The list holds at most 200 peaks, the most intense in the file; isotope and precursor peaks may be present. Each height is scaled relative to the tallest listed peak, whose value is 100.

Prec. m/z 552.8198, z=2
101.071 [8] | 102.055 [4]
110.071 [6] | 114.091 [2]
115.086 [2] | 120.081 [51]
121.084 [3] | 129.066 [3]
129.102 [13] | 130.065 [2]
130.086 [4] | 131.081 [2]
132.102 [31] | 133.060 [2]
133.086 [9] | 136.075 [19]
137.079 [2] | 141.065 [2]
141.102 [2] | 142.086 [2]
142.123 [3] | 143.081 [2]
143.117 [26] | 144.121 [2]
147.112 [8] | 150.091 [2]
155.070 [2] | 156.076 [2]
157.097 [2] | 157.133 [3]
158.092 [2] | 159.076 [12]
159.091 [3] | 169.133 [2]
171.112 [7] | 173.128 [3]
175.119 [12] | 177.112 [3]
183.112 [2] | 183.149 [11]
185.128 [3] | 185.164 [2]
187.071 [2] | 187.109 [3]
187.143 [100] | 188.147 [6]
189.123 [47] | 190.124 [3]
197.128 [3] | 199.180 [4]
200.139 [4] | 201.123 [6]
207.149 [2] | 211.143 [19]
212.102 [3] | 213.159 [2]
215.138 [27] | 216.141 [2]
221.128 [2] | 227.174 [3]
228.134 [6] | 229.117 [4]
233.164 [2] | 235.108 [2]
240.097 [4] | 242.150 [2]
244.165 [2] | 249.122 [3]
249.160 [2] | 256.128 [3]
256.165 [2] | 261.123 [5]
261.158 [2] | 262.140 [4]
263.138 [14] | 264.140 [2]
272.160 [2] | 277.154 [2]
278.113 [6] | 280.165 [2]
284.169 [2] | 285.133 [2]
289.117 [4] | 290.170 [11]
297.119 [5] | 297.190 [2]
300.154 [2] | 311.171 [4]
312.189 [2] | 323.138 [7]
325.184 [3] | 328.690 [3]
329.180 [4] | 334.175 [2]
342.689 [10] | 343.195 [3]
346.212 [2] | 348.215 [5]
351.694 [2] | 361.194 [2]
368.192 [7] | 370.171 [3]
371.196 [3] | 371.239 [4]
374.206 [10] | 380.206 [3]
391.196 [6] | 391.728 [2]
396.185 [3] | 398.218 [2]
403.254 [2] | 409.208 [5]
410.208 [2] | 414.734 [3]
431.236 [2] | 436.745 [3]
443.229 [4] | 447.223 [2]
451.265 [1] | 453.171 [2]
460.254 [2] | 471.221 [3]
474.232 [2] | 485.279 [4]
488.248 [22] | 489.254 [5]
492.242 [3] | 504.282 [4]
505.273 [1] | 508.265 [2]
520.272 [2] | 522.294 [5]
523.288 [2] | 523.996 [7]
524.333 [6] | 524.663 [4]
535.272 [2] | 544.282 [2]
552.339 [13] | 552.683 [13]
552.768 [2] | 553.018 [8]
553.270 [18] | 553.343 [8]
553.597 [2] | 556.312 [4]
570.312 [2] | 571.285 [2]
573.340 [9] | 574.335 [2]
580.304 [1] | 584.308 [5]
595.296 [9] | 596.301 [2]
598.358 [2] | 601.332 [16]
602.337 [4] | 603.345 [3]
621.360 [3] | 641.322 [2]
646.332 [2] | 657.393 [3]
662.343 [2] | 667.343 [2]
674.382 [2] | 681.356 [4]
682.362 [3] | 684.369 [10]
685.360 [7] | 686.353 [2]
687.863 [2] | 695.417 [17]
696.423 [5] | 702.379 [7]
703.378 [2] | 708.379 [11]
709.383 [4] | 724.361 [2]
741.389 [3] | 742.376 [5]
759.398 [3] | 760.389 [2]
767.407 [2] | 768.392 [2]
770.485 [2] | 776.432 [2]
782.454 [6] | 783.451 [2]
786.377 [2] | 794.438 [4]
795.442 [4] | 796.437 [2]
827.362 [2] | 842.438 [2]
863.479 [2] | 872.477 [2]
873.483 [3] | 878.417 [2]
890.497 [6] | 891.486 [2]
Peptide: TIPLYNLTGL (0.98)
Modifications: none; Elemental formula: C52H85N11O15; Theoretical neutral mass: 1103.6227 Da; Precursor mass error: +2.2 ppm; Intensity explained: 35%; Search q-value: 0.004; Order not shown by the fragments: T1-I2, L4-N6
Explained peaks:
114.091: y1-18
132.102: y1
136.075: imm. Y
137.079: imm. Y 13C
171.112: y2-18
187.143: a2
188.147: a2 13C
189.123: y2
190.124: y2 13C
197.128: b2-18
215.138: b2
216.141: b2 13C
272.160: y3-18
290.170: y3
311.171: NLT-18 internal
312.189: b3
329.180: NLT internal
374.206: PLY internal
391.196: LYN internal
403.254: y4
488.248: PLYN internal
489.254: PLYN internal 13C
492.242: YNLT internal
504.282: LYNL internal
601.332: PLYNL internal
602.337: PLYNL internal 13C
603.345: PLYNL internal 13C2
662.343: y6-18
674.382: a6
684.369: b6-18
685.360: b6-17
702.379: b6
703.378: b6 13C
890.497: y8

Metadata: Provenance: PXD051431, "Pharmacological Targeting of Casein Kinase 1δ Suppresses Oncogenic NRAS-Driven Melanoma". The sample is from Homo sapiens. Recorded for this sample: material: cells; treatment: bait: FLAG-S-USP46; extract: tandem affinity purification (anti-FLAG then S-protein). The enzyme used for digestion was trypsin. Spectra were recorded on Q Exactive using HCD fragmentation.